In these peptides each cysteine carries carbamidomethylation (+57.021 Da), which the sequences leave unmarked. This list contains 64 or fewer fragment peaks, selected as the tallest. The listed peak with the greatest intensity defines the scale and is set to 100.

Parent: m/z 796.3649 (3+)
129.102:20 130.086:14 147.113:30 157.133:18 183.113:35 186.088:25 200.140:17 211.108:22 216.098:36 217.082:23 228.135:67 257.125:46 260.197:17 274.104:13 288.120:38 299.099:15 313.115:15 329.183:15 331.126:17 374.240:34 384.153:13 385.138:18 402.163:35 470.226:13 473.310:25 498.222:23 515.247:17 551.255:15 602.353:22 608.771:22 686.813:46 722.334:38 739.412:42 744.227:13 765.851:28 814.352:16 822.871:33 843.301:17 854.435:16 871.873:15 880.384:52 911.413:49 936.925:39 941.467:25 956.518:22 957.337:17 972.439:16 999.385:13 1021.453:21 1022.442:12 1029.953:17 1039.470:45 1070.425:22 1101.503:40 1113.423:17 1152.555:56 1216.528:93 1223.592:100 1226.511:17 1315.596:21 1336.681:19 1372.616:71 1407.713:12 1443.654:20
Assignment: INTDALDNSAGVDCSDHEVNIK, 0.99
Modified residues: only the fixed ones | Elemental formula: C96H155N29O40S | Calculated monoisotopic mass: 2386.0707 Da | Mass error: +0.9 ppm | Share of listed intensity explained: 65% | Bond coverage: 20 of 21 | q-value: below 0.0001 | Measured neutral mass: 2386.073 Da
Peak assignments:
129.102 20 y1-H2O
130.086 14 y1-NH3
147.113 30 y1
157.133 18 unassigned
183.113 35 unassigned
186.088 25 unassigned
200.140 17 a2
211.108 22 b2-NH3
216.098 36 int(NT)
217.082 23 int(TD)
228.135 67 b2
257.125 46 unassigned
260.197 17 y2
274.104 13 unassigned
288.120 38 int(TDA)
299.099 15 unassigned
313.115 15 int(NTD-H2O)
329.183 15 b3
331.126 17 int(NTD)
374.240 34 y3
384.153 13 unassigned
385.138 18 unassigned
402.163 35 int(NTDA)
470.226 13 unassigned
473.310 25 y4
498.222 23 b5-NH3
515.247 17 b5
551.255 15 y9++
602.353 22 y5
608.771 22 y10++
686.813 46 y12++
722.334 38 y13++
739.412 42 y6
744.227 13 unassigned
765.851 28 y14++
814.352 16 y15-NH3++
822.871 33 y15++
843.301 17 unassigned
854.435 16 y7
871.873 15 y16-NH3++
880.384 52 y16++
911.413 49 unassigned
936.925 39 y17++
941.467 25 y8
956.518 22 unassigned
957.337 17 unassigned
972.439 16 y18++
999.385 13 unassigned
1021.453 21 y19-NH3++
1022.442 12 unassigned
1029.953 17 y19++
1039.470 45 unassigned
1070.425 22 unassigned
1101.503 40 y9
1113.423 17 unassigned
1152.555 56 unassigned
1216.528 93 y10
1223.592 100 unassigned
1226.511 17 unassigned
1315.596 21 y11
1336.681 19 unassigned
1372.616 71 y12
1407.713 12 unassigned
1443.654 20 y13

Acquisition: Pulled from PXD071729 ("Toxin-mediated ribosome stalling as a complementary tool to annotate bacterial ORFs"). The sample is from Mycobacterium tuberculosis H37Rv. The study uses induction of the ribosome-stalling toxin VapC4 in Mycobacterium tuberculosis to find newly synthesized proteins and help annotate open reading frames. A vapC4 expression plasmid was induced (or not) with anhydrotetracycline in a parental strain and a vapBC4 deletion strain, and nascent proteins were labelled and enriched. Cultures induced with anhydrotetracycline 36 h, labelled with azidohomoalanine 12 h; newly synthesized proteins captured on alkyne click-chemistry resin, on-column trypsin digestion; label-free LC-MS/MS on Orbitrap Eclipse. Peptides were produced with trypsin as the protease. Spectra were acquired on Orbitrap Eclipse.